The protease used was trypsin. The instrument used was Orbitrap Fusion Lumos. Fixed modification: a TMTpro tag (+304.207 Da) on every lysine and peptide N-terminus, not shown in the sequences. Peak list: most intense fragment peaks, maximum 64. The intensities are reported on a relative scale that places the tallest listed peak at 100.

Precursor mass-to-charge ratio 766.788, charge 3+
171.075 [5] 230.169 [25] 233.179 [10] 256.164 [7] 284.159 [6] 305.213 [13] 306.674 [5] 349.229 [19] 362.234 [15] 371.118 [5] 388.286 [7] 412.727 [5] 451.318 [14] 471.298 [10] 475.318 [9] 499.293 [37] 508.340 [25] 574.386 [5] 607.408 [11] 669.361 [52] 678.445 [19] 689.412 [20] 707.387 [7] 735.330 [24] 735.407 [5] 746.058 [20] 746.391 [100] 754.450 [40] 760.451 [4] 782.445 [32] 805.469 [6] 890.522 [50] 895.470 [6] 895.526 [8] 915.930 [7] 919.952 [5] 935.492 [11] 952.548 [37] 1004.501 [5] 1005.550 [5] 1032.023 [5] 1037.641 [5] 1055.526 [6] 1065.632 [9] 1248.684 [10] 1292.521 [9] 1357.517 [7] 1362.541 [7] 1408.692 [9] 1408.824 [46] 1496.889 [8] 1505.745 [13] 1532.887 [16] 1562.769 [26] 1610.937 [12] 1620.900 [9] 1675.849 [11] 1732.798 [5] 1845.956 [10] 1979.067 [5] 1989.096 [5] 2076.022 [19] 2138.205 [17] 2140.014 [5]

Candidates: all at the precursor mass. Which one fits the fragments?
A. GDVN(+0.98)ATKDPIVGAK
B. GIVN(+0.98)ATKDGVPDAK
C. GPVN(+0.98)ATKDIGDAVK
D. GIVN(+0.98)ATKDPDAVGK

Candidate D: GIVN(+0.98)ATKDPDAVGK. Count the b and y ions that match: 4 for A, 10 for B, 2 for C and 14 for D.

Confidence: 0.99
What each peak is: 451.318 (y1) | 508.340 (y2) | 607.408 (y3) | 678.445 (y4) | 890.522 (y6) | 1005.550 (y7) | 805.469 (y10(2+)) | 362.234 (b1) | 475.318 (b2) | 574.386 (b3) | 689.412 (b4) | 760.451 (b5) | 1408.824 (b8) | 1620.900 (b10) | 305.213 (whole tag)